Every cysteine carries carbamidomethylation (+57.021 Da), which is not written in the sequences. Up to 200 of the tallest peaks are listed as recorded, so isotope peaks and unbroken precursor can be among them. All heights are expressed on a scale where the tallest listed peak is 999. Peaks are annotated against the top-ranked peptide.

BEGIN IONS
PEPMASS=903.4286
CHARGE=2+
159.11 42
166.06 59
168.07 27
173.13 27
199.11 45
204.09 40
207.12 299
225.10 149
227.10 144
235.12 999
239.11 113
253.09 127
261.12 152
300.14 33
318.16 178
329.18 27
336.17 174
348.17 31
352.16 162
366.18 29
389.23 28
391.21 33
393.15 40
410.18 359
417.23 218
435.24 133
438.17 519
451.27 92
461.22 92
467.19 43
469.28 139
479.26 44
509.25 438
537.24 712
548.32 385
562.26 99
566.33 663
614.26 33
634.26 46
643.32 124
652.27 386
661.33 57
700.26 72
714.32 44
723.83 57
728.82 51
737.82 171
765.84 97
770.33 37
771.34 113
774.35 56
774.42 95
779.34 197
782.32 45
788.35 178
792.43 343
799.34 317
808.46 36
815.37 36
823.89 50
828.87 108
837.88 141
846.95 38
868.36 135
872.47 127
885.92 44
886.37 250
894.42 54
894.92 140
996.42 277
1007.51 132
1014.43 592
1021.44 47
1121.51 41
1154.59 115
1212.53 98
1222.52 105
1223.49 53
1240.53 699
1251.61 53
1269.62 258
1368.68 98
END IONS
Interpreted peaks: 469.28 is y4+, 566.33 is y5+ +P, 792.43 is y7+ +PE, 1007.51 is y9+ +SQ, 1154.59 is y10+ +F, 1269.62 is y11+ +D, 1368.68 is y12+ +V, 438.17 is b4+, 537.24 is b5+ +V, 652.27 is b6+ +D, 799.34 is b7+ +F, 886.37 is b8+ +S, 1014.43 is b9+ +Q, 1240.53 is b11+ +PE, 737.82 is b13++ +PH, 788.35 is b14++ +T, 837.88 is b15++ +V, 451.27 is y4-H2O+, 548.32 is y5-H2O+, 774.42 is y7-H2O+, 1251.61 is y11-H2O+, 634.26 is b6-H2O+, 868.36 is b8-H2O+, 996.42 is b9-H2O+, 1222.52 is b11-H2O+, 1223.49 is b11-NH3+, 728.82 is b13-H2O++, 779.34 is b14-H2O++, 828.87 is b15-H2O++, 410.18 is a4+, 509.25 is a5+, 771.34 is a7+, 1212.53 is a11+, 894.42 is p-H2O++, 199.11 is internal PE-CO, 207.12 is internal PH-CO, 225.10 is internal DH-CO, 227.10 is internal PE, 235.12 is internal PH, 239.11 is internal HT, 253.09 is internal DH, 318.16 is internal PHT-H2O, 336.17 is internal PHT, 352.16 is internal DHV, 435.24 is internal PHTV, 461.22 is internal PEPH, 467.19 is internal DHVD, 562.26 is internal PEPHT, 661.33 is internal PEPHTV
Sequences that fit:
* GQDHVDFSQPEPHTVL - 0.99
Modifications: none
Molecular formula: C79H116N22O27
Theoretical neutral mass: 1804.8380 Da
Error: +2.6 ppm
Share of listed intensity explained: 85%
Cleavages seen: 11 of 15
Protein: Semaphorin-7A (Sema7a, Q9QUR8)
Protein's organism: Mus musculus

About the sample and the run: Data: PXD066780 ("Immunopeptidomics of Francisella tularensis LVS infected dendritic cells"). MHC-II (I-Ab) complexes were immunoprecipitated with Y-3P antibody, acid-eluted and cleaned by SCX and C18 solid-phase extraction. Bacterial pellets were lysed in SDC and digested with Lys-C/trypsin. Nano-LC C18 reversed phase with positive-mode HCD DDA on a Q Exactive. Prep note: protease digestion skipped. These spectra were measured on Q Exactive.